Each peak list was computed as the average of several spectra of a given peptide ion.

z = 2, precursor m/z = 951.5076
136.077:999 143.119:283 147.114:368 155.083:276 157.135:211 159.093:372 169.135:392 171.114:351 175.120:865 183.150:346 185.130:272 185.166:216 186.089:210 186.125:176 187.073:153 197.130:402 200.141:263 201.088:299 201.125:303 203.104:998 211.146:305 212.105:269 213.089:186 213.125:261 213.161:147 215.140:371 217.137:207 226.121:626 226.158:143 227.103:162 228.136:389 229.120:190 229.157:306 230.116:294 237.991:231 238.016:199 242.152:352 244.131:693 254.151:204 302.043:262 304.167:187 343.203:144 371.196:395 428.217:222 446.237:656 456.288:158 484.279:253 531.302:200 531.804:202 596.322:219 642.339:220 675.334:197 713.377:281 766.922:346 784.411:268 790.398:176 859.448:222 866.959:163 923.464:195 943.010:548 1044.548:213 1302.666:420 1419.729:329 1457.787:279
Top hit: GIAELVEEFIAAGRPSSR
Match confidence: 90%
Molecular formula: C83H136N24O27
Calculated mass: 1901.0007 Da
Intensity explained: 29%
Cleavages seen: 7 of 17
Residues whose order the peaks leave open: G1-I2, V6-E8, F9-R14, P15-S17
Annotated peaks: a2 (143.119), b2 (171.114), y1 (175.120), b3 (242.152), a4 (343.203), b4 (371.196), y4 (446.237), a5 (456.288), b5 (484.279), y10++ (531.302), y10++ M+1 (531.804), y6-NH3 (642.339), y7-NH3 (713.377), y8-NH3 (784.411), p-NH3++ (943.010), y10-NH3 (1044.548), y12-NH3 (1302.666)

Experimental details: The sample material stems from Escherichia coli. Fragmentation was done with HCD.